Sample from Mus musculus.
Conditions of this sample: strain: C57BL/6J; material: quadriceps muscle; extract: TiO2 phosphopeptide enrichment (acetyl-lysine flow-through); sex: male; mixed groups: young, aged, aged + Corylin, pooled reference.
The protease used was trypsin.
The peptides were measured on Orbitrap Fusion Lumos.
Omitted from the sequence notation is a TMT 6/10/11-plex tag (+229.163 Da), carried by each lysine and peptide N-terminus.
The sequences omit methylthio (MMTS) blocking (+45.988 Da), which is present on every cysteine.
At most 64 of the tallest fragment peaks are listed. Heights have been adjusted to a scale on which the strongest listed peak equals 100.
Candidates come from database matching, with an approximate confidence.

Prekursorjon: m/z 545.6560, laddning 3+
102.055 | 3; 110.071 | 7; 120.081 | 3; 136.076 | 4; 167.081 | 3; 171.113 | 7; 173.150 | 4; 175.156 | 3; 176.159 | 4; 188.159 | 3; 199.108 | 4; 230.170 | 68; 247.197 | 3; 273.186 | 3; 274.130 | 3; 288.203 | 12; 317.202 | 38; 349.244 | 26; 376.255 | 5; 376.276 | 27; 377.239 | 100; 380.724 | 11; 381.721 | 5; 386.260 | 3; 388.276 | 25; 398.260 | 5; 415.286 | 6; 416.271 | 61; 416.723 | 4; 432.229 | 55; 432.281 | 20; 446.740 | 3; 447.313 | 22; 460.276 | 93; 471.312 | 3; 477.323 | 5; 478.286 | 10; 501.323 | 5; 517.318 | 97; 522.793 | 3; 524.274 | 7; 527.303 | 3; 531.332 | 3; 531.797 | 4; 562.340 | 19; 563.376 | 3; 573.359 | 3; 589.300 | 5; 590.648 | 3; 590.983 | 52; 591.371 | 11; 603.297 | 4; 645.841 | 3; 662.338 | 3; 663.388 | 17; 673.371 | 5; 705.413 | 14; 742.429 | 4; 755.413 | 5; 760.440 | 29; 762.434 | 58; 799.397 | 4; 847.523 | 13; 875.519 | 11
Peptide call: FTINGLPTDAK (confidence 0.99)
Modifications: only the fixed ones
Molecular formula: C69[13C]8H125N15[15N]2O21
Calculated mass: 1633.9445 Da
Error: +1.0 ppm
Bonds covered: 10 of 10
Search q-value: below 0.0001
From protein: Myosin-binding protein C, slow-type (Mybpc1, A0A571BEN1)
Location: 764-774
Residues whose order the peaks leave open: none
Ions assigned:
102.055 | 3 ?; 110.071 | 7 ?; 120.081 | 3 Imm-F; 136.076 | 4 ?; 167.081 | 3 ?; 171.113 | 7 GL internal; 173.150 | 4 ?; 175.156 | 3 ?; 176.159 | 4 ?; 188.159 | 3 ?; 199.108 | 4 PT internal; 230.170 | 68 cleaved tag; 247.197 | 3 ?; 273.186 | 3 ?; 274.130 | 3 ?; 288.203 | 12 ?; 317.202 | 38 ?; 349.244 | 26 a1; 376.255 | 5 ?; 376.276 | 27 y1; 377.239 | 100 b1; 380.724 | 11 y5++; 381.721 | 5 ?; 386.260 | 3 ?; 388.276 | 25 ?; 398.260 | 5 ?; 415.286 | 6 ?; 416.271 | 61 ?; 416.723 | 4 ?; 432.229 | 55 ?; 432.281 | 20 ?; 446.740 | 3 ?; 447.313 | 22 y2; 460.276 | 93 b2-H2O; 471.312 | 3 ?; 477.323 | 5 ?; 478.286 | 10 b2; 501.323 | 5 ?; 517.318 | 97 ?; 522.793 | 3 y8++; 524.274 | 7 ?; 527.303 | 3 ?; 531.332 | 3 ?; 531.797 | 4 ?; 562.340 | 19 y3; 563.376 | 3 a3; 573.359 | 3 b3-H2O; 589.300 | 5 ?; 590.648 | 3 ?; 590.983 | 52 ?; 591.371 | 11 b3; 603.297 | 4 ?; 645.841 | 3 ?; 662.338 | 3 ?; 663.388 | 17 y4; 673.371 | 5 ?; 705.413 | 14 b4; 742.429 | 4 y5-H2O; 755.413 | 5 ?; 760.440 | 29 y5; 762.434 | 58 b5; 799.397 | 4 ?; 847.523 | 13 a6; 875.519 | 11 b6